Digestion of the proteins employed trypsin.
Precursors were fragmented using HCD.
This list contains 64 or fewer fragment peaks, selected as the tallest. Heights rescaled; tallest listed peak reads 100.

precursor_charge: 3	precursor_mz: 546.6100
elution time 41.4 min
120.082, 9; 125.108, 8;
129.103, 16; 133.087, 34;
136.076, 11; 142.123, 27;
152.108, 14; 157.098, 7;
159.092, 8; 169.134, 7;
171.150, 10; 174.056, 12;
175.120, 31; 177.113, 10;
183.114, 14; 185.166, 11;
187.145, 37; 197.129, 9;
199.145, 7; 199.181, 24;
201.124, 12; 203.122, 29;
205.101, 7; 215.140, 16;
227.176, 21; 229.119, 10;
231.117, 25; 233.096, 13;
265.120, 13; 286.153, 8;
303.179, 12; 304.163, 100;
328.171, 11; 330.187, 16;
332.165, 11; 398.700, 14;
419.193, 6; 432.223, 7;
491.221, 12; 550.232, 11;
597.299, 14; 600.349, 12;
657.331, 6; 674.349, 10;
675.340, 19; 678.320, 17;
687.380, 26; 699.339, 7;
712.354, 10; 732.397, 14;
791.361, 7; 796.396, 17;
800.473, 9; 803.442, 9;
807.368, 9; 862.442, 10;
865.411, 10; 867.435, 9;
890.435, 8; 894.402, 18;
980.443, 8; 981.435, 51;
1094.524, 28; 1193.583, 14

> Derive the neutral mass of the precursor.
From (m/z − 1.00728) × 3 we get 1636.808 Da.

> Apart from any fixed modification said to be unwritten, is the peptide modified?
No modifications to list.

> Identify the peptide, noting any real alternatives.
LTMVVLSSEKMDER - 0.90

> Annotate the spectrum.
175.120 y1
304.163 y2
419.193 y3
550.232 y4
807.368 y6
894.402 y7
981.435 y8
491.221 y8²⁺
1094.524 y9
1193.583 y10
597.299 y10²⁺
712.354 y12²⁺
215.140 b2
286.153 y2-H2O
197.129 b2-H2O
328.171 b3-H2O
187.145 a2
330.187 int. MVV
332.165 int. TMV

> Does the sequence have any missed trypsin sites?
1 skipped, after K10.

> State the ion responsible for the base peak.
The peak at m/z 304.163 comes from y2, that is, the last 2 residues (ER), charge 1+.